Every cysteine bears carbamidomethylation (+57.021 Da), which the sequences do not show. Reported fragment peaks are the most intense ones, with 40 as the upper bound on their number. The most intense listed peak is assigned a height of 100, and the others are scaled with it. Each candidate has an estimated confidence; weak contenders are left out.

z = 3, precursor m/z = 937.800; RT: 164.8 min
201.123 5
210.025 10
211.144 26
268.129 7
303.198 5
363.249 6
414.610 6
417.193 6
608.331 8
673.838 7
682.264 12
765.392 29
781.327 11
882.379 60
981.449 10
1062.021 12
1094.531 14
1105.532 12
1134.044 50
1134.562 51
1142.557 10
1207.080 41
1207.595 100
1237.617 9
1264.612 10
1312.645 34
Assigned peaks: y5 = 682.264, y6 = 781.327, y7 = 882.379, y8 = 981.449, y9 = 1094.531, y20(2+) = 1207.080, b3-H2O = 268.129
Call: STPLFGSSLLNREWELVTVSEMCR
P(correct): 90%
Modifications: only the fixed ones | Chemical formula: C122H195N33O39S2 | Theoretical neutral mass: 2810.3731 Da | Measured neutral mass: 2810.378 Da

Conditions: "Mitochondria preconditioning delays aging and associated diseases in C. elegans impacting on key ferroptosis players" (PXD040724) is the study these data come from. Organism: Caenorhabditis elegans. About 4000 worms per sample lysed with a TissueLyser II, in-solution tryptic digestion, micro-SPE clean-up, LC-MS/MS on a Q Exactive. Experimental condition: material: whole worms; extract: tryptic digest of worm lysate. The digest was prepared with trypsin. Instrument: Q Exactive.